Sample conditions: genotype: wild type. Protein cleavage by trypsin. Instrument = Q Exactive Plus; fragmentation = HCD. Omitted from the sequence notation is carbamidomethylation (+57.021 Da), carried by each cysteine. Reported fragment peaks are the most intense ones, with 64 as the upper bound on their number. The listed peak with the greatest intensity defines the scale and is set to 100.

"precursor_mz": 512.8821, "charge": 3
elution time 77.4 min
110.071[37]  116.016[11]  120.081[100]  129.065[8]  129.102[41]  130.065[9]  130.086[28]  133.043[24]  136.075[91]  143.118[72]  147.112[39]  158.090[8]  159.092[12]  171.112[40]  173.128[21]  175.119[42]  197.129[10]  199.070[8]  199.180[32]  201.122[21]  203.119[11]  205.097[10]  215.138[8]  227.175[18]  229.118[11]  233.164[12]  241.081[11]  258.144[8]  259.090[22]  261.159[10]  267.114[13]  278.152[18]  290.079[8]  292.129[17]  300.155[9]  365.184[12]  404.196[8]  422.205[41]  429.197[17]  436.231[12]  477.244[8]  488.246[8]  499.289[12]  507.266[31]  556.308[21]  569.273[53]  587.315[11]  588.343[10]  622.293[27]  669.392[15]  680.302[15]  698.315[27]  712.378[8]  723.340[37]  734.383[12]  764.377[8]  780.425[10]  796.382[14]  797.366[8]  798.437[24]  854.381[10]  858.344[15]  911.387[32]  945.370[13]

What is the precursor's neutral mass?
Using (m/z − 1.00728) × 3, the mass is 1535.624 Da.

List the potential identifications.
- AVEEYSCEFGSMK, probability 99%

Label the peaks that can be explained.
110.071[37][unknown]  116.016[11][unknown]  120.081[100][imm(F)]  129.065[8][unknown]  129.102[41][y1-H2O]  130.065[9][unknown]  130.086[28][y1-NH3]  133.043[24][imm(C(cam))]  136.075[91][imm(Y)]  143.118[72][a2]  147.112[39][y1]  158.090[8][unknown]  159.092[12][unknown]  171.112[40][b2]  173.128[21][unknown]  175.119[42][unknown]  197.129[10][unknown]  199.070[8][unknown]  199.180[32][unknown]  201.122[21][int. VE-CO]  203.119[11][unknown]  205.097[10][int. FG]  215.138[8][unknown]  227.175[18][unknown]  229.118[11][int. VE]  233.164[12][unknown]  241.081[11][int. EE-H2O]  258.144[8][unknown]  259.090[22][int. EE]  261.159[10][unknown]  267.114[13][unknown]  278.152[18][y2]  290.079[8][int. CE]  292.129[17][int. FGS]  300.155[9][b3]  365.184[12][y3]  404.196[8][y4-H2O]  422.205[41][y4]  429.197[17][b4]  436.231[12][unknown]  477.244[8][unknown]  488.246[8][unknown]  499.289[12][unknown]  507.266[31][unknown]  556.308[21][unknown]  569.273[53][y5]  587.315[11][unknown]  588.343[10][unknown]  622.293[27][unknown]  669.392[15][unknown]  680.302[15][y6-H2O]  698.315[27][y6]  712.378[8][unknown]  723.340[37][unknown]  734.383[12][unknown]  764.377[8][unknown]  780.425[10][unknown]  796.382[14][unknown]  797.366[8][unknown]  798.437[24][unknown]  854.381[10][unknown]  858.344[15][y7]  911.387[32][unknown]  945.370[13][y8]

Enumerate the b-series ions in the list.
b2, b3 and b4.